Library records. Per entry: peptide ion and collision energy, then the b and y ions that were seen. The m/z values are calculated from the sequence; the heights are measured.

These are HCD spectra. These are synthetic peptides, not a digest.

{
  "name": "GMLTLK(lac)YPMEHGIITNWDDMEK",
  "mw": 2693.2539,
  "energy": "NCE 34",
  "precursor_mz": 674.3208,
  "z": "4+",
  "mass": [147.113,276.155,403.201,407.196,522.223,637.250,794.359,823.329,937.372,1038.420,1146.537],
  "abundance": [68,39,6,54,74,100,3,72,43,62,6],
  "annotation": ["y1","y2","b4","y3","y4","y5","y13++","y6","y7","y8","y18++"]
}

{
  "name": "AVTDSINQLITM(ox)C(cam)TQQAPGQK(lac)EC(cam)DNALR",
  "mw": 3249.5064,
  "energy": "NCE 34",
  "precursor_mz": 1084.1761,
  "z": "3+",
  "mass": [171.113,175.119,272.160,288.203,359.240,473.283,829.405,942.489],
  "abundance": [31,100,20,19,14,49,28,31],
  "annotation": ["b2","y1","b3","y2","y3","y4","b8","b9"]
}

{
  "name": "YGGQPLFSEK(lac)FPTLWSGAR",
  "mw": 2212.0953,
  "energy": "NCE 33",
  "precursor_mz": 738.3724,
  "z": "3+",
  "mass": [175.119,221.092,246.156,278.114,303.178,390.210,406.172,444.240,517.775,576.289,616.309,689.373,763.377,790.421,850.409,887.473,979.452,1034.542,1179.568,1234.658,1326.636,1450.733,1597.801],
  "abundance": [14,8,1,4,5,13,10,14,3,26,6,19,8,17,3,100,6,20,6,5,2,2,1],
  "annotation": ["y1","b2","y2","b3","y3","y4","b4","y8++","y9++","y5","b6","y6","b7","y7","b8","y8","b9","y9","b10","y10","b11","y12","y13"]
}

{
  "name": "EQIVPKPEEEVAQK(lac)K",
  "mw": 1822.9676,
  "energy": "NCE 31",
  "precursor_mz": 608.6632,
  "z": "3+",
  "mass": [147.113,258.108,273.666,323.200,347.229,371.193,452.243,470.261,475.287,565.290,629.338,645.393,677.864,727.398,774.436,783.940,839.438,903.478,1032.521,1129.573,1257.668,1354.721],
  "abundance": [31,60,1,4,27,20,24,11,15,52,20,17,79,36,8,9,1,17,8,100,2,10],
  "annotation": ["y1","b2","y4++","y5++","y2","b3","y7++","b4","y3","y9++","y10++","y5","y11++","y12++","y6","y13++","b14++","y7","y8","y9","y10","y11"]
}